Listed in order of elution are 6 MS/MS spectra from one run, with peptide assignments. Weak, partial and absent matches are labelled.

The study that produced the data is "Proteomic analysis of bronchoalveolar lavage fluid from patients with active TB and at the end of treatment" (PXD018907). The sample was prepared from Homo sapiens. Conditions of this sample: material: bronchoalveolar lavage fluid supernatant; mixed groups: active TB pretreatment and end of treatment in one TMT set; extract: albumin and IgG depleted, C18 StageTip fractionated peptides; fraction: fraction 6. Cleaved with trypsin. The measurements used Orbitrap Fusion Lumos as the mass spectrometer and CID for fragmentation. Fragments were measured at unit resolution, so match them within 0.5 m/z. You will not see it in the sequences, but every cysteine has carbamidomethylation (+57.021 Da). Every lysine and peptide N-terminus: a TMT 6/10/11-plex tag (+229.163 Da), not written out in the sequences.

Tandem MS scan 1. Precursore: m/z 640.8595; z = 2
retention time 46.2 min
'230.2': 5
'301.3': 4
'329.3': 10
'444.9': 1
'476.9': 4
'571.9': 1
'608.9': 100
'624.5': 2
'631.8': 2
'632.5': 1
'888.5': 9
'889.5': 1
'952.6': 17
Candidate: VPMM(ox)NSK
Confidence: 0.30
Next best: VPM(ox)MNSK 0.30
The site of the modification is ambiguous.
Peak identities, assuming the first: [(952.6, "y6"), (329.3, "b1"), (888.5, "b6-NH3"), (301.3, "a1"), (476.9, "y6²⁺"), (889.5, "b6-NH3 isotope")]

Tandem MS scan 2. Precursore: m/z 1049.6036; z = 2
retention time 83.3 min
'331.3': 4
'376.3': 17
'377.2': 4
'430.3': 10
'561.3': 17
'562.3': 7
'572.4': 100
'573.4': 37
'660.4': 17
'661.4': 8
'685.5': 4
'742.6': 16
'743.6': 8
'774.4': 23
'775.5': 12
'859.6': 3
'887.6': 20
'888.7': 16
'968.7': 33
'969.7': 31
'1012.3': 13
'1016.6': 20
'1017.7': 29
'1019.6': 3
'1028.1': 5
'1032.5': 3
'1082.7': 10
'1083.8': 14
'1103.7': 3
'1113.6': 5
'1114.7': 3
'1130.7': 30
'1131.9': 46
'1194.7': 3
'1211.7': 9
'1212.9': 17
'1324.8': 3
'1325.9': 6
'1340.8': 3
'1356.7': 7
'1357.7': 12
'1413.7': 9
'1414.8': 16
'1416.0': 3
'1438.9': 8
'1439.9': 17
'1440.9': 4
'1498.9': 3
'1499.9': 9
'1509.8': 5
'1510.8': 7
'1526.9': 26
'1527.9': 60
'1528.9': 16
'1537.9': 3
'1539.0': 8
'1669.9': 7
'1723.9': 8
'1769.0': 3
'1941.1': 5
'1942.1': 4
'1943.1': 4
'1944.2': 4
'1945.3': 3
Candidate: TVMVNIENPEGIPVK
Confidence: 0.99
Next best: none found
Peak identities: [(572.4, "y3"), (573.4, "y3 isotope"), (968.7, "y7"), (1130.7, "b8"), (1526.9, "b12"), (774.4, "b5"), (887.6, "b6"), (1016.6, "b7"), (561.3, "b3"), (660.4, "b4"), (376.3, "y1"), (742.6, "y5"), (775.5, "b5 isotope"), (430.3, "b2"), (1082.7, "y8"), (1211.7, "y9"), (1413.7, "b11"), (743.6, "y5 isotope"), (661.4, "b4 isotope"), (1438.9, "y11"), (1356.7, "b10"), (562.3, "b3 isotope"), (1509.8, "b12-NH3"), (1113.6, "b8-NH3"), (685.5, "y4"), (377.2, "y1 isotope"), (331.3, "b1"), (859.6, "a6"), (1114.7, "b8-NH3 isotope"), (1498.9, "a12"), (1194.7, "y9-NH3"), (1537.9, "y12"), (1324.8, "y10")]

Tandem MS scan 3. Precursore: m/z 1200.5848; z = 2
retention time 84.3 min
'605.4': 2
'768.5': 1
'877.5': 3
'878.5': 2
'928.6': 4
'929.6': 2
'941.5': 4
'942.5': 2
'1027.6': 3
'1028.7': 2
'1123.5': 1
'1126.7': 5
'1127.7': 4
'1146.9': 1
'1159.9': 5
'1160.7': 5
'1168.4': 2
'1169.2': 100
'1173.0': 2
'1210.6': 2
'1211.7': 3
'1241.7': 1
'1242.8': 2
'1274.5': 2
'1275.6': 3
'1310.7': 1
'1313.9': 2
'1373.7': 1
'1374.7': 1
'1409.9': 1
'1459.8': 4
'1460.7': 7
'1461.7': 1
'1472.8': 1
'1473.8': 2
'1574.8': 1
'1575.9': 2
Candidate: TM(ox)GYQDFADVVCYTQK
Confidence: 0.90
Next best: none found
Peak identities: [(1126.7, "y7"), (1459.8, "y10"), (941.5, "b6"), (928.6, "y5"), (1027.6, "y6"), (1274.5, "b9"), (929.6, "y5 isotope"), (1028.7, "y6 isotope"), (942.5, "b6 isotope"), (605.4, "y3"), (768.5, "y4"), (1472.8, "b11"), (1373.7, "b10"), (1374.7, "b10 isotope")]

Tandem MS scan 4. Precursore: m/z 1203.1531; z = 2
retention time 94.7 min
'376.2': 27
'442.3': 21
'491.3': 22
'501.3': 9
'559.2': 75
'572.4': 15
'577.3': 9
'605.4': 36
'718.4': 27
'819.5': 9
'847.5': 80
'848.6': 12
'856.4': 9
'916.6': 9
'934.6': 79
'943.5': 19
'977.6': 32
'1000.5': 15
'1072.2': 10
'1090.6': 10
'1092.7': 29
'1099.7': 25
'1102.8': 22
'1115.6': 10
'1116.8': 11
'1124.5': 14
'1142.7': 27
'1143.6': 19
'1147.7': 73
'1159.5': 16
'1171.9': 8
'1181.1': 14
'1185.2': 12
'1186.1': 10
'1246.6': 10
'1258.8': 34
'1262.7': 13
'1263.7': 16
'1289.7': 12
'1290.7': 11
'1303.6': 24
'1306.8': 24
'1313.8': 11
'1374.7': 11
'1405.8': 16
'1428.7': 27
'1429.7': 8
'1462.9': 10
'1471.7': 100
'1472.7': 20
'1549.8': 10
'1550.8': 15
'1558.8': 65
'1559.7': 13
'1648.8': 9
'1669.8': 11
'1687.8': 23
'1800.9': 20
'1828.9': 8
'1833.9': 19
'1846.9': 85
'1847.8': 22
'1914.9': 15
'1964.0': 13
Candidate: LTDPTGWVTIDENTGSIK
Confidence: 0.90
Next best: none found
Peak identities: [(1846.9, "y15"), (559.2, "b3"), (977.6, "y7"), (1092.7, "y8"), (1428.7, "b11"), (376.2, "y1"), (1099.7, "b8"), (1306.8, "y10"), (1847.8, "y15 isotope"), (1405.8, "y11"), (1000.5, "b7"), (1289.7, "y10-NH3"), (1313.8, "b10"), (1290.7, "y10-NH3 isotope"), (1648.8, "y13"), (1429.7, "b11 isotope")]

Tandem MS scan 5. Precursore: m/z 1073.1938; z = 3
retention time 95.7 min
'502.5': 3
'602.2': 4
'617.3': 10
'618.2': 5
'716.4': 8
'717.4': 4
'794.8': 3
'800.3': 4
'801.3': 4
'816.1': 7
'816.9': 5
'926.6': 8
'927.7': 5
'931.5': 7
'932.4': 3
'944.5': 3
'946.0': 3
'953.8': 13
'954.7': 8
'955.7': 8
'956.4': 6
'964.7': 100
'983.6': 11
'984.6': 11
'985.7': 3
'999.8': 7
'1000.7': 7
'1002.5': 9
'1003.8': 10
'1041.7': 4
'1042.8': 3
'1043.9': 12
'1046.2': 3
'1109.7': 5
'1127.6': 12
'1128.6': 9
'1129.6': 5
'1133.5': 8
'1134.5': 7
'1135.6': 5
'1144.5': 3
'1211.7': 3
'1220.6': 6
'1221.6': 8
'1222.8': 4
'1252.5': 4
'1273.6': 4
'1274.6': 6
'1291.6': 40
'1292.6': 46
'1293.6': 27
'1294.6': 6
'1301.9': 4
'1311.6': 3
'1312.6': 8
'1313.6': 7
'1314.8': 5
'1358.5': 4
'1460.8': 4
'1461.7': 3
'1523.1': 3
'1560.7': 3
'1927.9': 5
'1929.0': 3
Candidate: QLGCGWAMSAPGNAQFGQGSGPIVLDDVR
Confidence: 0.90
Next best: none found
Peak identities: [(1292.6, "b24-H2O²⁺"), (1291.6, "b10"), (953.8, "b16²⁺"), (1127.6, "y11"), (984.6, "b7-H2O"), (983.6, "y9"), (617.3, "y5"), (1128.6, "y11 isotope"), (1002.5, "b7"), (926.6, "y8"), (716.4, "y6"), (1133.5, "b8"), (1312.6, "y13"), (1313.6, "y13 isotope"), (816.1, "b14²⁺"), (999.8, "y20²⁺"), (931.5, "b6"), (1220.6, "b9"), (1274.6, "b10-NH3"), (618.2, "y5 isotope"), (927.7, "y8 isotope"), (1273.6, "b10-H2O"), (1046.2, "b18²⁺"), (932.4, "b6 isotope"), (944.5, "b16-H2O²⁺"), (985.7, "b7-H2O isotope")]

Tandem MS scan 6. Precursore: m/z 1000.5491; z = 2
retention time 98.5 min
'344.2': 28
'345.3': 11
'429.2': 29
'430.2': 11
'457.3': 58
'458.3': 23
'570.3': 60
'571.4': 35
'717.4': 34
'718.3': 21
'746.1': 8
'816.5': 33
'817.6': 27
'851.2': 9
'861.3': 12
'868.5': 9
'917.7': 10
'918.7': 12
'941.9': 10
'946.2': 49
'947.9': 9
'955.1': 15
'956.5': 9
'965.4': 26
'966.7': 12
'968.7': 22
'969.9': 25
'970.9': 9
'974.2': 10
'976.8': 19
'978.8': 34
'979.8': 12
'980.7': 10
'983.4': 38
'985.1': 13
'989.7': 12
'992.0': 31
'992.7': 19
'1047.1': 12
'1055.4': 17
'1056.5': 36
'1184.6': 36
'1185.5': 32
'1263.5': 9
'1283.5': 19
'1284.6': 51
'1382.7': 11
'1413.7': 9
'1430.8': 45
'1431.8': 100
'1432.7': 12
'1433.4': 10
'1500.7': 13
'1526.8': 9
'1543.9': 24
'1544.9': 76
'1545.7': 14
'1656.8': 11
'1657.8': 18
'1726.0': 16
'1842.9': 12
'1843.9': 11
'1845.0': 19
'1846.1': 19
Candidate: NIIFVETSFTTLETR
Confidence: 0.90
Next best: none found
Peak identities: [(570.3, "b3"), (457.3, "b2"), (1430.8, "y12"), (1184.6, "y10"), (717.4, "b4"), (816.5, "b5"), (1185.5, "y10 isotope"), (992.0, "precursor-H2O²⁺"), (429.2, "a2"), (344.2, "b1"), (1543.9, "y13"), (458.3, "b2 isotope"), (1283.5, "y11"), (1656.8, "y14"), (1413.7, "y12-NH3"), (1526.8, "y13-NH3")]